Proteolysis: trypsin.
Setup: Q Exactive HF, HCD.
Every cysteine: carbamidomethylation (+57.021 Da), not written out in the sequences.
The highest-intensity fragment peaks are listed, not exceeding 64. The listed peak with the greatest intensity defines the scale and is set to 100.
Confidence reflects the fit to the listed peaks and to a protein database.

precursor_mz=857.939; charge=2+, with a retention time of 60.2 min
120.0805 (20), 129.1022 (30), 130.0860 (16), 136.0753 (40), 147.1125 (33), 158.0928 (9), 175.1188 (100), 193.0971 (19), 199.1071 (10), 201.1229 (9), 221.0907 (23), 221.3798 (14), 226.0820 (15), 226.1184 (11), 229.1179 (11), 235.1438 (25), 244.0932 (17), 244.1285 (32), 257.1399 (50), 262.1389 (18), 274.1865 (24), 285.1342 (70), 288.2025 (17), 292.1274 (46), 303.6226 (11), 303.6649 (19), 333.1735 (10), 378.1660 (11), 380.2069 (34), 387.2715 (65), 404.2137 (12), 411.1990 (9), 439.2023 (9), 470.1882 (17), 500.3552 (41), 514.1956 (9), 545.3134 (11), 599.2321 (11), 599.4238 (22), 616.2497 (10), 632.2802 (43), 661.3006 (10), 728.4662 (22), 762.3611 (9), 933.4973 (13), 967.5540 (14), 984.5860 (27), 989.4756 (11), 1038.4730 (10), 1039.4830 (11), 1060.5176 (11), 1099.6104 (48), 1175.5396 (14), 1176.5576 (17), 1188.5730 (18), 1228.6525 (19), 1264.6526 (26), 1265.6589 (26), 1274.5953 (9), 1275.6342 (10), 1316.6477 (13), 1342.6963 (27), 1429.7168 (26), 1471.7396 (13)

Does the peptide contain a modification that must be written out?
No, nothing to report.

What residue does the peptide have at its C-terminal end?
Arginine [R].

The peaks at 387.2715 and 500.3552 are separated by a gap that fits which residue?
Gap 113.0837: leucine or isoleucine (L/I), residue mass 113.0841.

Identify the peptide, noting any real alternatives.
1. SGVENEDQQEVILVR, 90%

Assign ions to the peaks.
158.0928 -> y1-NH3+; 175.1188 -> y1+; 226.1184 -> b3-H2O+; 244.1285 -> b3+; 274.1865 -> y2+; 387.2715 -> y3+; 470.1882 -> b5-NH3+; 500.3552 -> y4+; 599.2321 -> b6-NH3+; 599.4238 -> y5+; 728.4662 -> y6+; 967.5540 -> y8-NH3+; 984.5860 -> y8+; 1099.6104 -> y9+; 1228.6525 -> y10+; 1342.6963 -> y11+; 1471.7396 -> y12+
Likely co-fragmented peptide: GYAFVHFETQEAADK [z=2] - 147.1125 -> y1+; 221.0907 -> b2+; 262.1389 -> y2+; 292.1274 -> b3+; 404.2137 -> y4+; 762.3611 -> y7+; 1038.4730 -> y9+; 1175.5396 -> y10+; 1274.5953 -> y11+